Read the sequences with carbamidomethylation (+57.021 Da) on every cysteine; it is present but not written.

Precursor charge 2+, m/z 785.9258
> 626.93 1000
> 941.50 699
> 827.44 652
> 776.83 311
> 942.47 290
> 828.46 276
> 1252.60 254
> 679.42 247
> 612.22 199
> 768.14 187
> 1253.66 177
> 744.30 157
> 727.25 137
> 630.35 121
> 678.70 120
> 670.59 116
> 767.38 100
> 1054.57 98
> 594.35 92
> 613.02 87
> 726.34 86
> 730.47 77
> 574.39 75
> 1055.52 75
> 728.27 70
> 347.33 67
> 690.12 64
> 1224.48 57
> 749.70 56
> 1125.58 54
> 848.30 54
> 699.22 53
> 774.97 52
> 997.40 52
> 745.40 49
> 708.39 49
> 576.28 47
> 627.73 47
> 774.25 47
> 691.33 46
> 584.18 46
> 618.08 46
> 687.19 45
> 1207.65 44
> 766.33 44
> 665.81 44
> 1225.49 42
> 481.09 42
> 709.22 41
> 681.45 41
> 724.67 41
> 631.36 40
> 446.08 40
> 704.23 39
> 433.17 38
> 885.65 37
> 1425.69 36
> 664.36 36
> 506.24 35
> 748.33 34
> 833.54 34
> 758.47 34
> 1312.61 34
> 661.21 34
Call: SSGSPTINPGVQVSLK 99%
Modifications: none
Molecular formula: C67H115N19O24
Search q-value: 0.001
Source protein: ribose-5-phosphate isomerase (KP509_19G031100, A0A8T2SIX5)
Precursor neutral mass: 1569.837 Da
Termini: one end was not made by the enzyme
Residues whose order the peaks leave open: S1-G3, P5-T6, G10-V11, S14-K16
Marked peaks:
  347.33 y3
  574.39 y5
  612.22 b7-H2O
  626.93 y12²⁺
  630.35 b7
  631.36 b7 iso1
  670.59 y13²⁺
  726.34 b8-H2O
  727.25 b8-NH3
  728.27 b8-NH3 iso1
  730.47 y7
  744.30 b8
  745.40 b8 iso1
  776.83 precursor-H2O²⁺
  827.44 y8
  828.46 y8 iso1
  941.50 y9
  942.47 y9 iso1
  997.40 b11
  1054.57 y10
  1055.52 y10 iso1
  1125.58 b12
  1207.65 b13-NH3
  1224.48 b13
  1225.49 b13 iso1
  1252.60 y12
  1253.66 y12 iso1

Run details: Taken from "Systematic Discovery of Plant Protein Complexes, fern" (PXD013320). Species: Ceratopteris richardii. The sample was digested using trypsin. MS used: Orbitrap Fusion. Fragments were measured at unit resolution, so match them within 0.5 m/z.